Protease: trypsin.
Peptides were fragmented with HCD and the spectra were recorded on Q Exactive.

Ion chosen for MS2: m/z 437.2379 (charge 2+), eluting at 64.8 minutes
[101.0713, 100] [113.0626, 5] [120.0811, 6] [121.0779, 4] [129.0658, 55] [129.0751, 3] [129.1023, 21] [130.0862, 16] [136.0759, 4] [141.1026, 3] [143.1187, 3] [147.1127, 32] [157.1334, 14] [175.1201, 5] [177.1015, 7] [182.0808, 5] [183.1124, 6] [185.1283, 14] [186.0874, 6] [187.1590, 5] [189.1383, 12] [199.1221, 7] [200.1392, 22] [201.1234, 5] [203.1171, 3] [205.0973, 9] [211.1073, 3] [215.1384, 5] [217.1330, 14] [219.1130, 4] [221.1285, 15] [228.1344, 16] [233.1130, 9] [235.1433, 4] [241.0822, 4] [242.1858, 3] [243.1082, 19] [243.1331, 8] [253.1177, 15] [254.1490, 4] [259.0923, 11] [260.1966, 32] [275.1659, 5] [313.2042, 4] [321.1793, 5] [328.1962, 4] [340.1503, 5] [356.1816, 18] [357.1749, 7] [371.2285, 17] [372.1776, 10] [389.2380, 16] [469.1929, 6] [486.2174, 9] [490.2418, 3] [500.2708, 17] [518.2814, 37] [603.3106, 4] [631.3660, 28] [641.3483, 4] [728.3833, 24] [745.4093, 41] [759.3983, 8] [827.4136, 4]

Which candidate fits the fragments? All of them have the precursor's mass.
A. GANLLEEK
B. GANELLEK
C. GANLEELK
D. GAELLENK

C - GANLEELK. Totals of matched b and y ions: 6 for A, 6 for B, 8 for C and 3 for D.

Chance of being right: 99%
Peaks accounted for:
147.1127  y1 +K
260.1966  y2 +L
389.2380  y3 +E
518.2814  y4 +E
631.3660  y5 +L
745.4093  y6 +N
129.0658  b2 +GA
243.1082  b3 +N
129.1023  y1-H2O
130.0862  y1-NH3
242.1858  y2-H2O
371.2285  y3-H2O
500.2708  y4-H2O
728.3833  y6-NH3
101.0713  a2
186.0874  int AN
200.1392  int NL-CO
215.1384  int LE-CO
228.1344  int NL
241.0822  int EE-H2O
243.1331  int LE
259.0923  int EE
357.1749  int NLE
372.1776  int LEE
486.2174  int NLEE